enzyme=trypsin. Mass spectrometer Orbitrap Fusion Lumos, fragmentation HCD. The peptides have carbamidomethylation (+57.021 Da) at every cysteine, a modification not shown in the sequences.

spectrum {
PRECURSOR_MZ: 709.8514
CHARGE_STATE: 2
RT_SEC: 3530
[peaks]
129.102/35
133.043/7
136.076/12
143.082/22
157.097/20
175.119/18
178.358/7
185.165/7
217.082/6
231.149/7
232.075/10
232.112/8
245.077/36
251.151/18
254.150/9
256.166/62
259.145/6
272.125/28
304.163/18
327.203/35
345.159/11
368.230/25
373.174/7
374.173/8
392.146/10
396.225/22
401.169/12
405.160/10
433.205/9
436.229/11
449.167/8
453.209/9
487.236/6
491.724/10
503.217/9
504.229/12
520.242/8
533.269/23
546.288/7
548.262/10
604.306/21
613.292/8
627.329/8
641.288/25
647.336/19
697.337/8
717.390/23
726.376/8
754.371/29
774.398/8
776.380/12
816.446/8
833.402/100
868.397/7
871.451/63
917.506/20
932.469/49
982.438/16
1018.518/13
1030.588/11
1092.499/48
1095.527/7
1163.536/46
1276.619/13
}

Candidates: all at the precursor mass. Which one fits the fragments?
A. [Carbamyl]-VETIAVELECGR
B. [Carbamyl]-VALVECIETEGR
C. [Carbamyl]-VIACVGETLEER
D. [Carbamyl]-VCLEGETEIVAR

C, namely [Carbamyl]-VIACVGETLEER. b and y ions that find a matching peak: 5 for A, 5 for B, 15 for C and 3 for D.

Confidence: probable
Ions assigned:
mz,ion
833.402,y7
256.166,b2
932.469,y8
1092.499,y9
1163.536,y10
327.203,b3
143.082,b1
647.336,y5
175.119,y1
304.163,y2
1276.619,y11
776.380,y6
345.159,int IAC
433.205,y3
546.288,y4
133.043,imm. C(cam)
487.236,b4